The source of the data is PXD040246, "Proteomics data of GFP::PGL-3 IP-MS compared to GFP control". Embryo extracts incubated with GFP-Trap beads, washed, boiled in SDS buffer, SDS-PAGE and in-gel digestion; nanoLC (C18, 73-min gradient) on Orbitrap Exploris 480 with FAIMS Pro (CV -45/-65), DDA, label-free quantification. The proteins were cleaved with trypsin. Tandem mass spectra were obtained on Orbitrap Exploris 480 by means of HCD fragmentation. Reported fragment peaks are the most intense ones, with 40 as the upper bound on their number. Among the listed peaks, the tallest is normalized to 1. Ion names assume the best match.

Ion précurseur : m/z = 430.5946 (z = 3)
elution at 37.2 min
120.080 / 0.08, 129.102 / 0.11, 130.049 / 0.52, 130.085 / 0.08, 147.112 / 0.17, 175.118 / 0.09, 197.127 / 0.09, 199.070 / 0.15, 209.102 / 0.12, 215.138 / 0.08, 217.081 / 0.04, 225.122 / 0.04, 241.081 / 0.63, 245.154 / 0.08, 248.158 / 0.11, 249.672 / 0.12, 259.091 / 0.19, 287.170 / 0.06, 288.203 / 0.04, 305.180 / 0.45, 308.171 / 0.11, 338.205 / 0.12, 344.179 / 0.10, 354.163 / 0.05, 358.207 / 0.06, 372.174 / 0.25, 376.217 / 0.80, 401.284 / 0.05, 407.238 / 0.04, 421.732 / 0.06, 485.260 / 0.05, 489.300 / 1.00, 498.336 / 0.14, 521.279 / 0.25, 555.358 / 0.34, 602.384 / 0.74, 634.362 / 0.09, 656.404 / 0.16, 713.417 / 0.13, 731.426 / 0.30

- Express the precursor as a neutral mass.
  1288.762 Da, which is the difference m/z − 1.00728 multiplied by 3.

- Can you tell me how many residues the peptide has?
  The peptide is 12 residues long.

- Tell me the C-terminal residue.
  Arginine (R).

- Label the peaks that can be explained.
  555.358 y5
521.279 b5
656.404 y6
498.336 y4
209.102 b2
249.672 y4(2+)
308.171 b3
634.362 b6
175.118 y1
401.284 y3
288.203 y2
407.238 b4

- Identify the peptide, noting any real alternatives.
  * AHVVNITGPLIR 0.99